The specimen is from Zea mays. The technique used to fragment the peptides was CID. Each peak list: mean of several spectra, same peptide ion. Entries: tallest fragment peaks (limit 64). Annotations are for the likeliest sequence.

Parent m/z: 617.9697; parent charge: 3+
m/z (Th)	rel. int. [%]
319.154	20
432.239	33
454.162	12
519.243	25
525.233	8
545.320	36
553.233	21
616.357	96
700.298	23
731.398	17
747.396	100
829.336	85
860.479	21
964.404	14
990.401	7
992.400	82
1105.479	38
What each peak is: y3 +N(deam)GK (319.154), y4 +L (432.239), y5 +L (545.320), y6 +A (616.357), y7 +M (747.396), y8 +L (860.479), b5 (454.162), b6 +V (553.233), b7 +F (700.298), b8 +E (829.336), b9 +Y (992.400), b10 +L (1105.479), a6 (525.233), a9 (964.404)
Leading candidate: DGGSHVFEYLMALLN(deam)GK, probability 0.99
Molecular formula: C83H126N20O26S; Monoisotopic mass: 1850.8873 Da; Backbone bonds with an ion: 10 of 16; Order taken from the database: D1-H5, N15-K17